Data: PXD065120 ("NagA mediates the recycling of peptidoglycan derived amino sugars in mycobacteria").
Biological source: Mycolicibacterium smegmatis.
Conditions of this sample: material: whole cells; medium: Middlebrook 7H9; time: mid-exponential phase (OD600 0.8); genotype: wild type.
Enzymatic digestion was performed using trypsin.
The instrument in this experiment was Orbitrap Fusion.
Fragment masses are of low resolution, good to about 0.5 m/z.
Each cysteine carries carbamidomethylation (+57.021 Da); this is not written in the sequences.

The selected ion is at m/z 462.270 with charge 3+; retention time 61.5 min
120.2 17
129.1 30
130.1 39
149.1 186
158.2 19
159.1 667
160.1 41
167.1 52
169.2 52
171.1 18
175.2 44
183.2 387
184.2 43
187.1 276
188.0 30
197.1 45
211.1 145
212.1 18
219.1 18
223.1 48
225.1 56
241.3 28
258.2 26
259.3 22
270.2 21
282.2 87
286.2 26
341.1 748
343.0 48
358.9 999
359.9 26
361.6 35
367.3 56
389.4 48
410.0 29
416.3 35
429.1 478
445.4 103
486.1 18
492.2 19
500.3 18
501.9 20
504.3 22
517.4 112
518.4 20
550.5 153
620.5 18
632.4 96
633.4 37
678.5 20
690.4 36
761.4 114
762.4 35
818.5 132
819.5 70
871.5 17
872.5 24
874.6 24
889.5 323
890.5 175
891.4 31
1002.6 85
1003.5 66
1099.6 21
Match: SVVPIAWDTLRK 99%
Chemical formula: C64H105N17O17
Monoisotopic mass: 1383.7874 Da
Explained intensity: 38%
Cleavages seen: 8 of 11
From protein: 4-hydroxy-tetrahydrodipicolinate synthase (dapA, I7G0H6)
Protein positions: 149-160
Protein's organism: Mycolicibacterium smegmatis
Neutral mass: 1383.788 Da
Ions assigned: 159.1: imm W, 889.5: y7, 187.1: b2, 890.5: y7 isotope, 550.5: y9^2, 818.5: y6, 517.4: y4, 445.4: y7^2, 632.4: y5, 1002.6: y8, 819.5: y6 isotope, 1003.5: y8 isotope, 169.2: b2-H2O, 130.1: y1-NH3, 633.4: y5 isotope, 416.3: y3, 129.1: y1-H2O, 410.0: y6^2, 258.2: a3, 872.5: y7-NH3, 1099.6: y9, 518.4: y4 isotope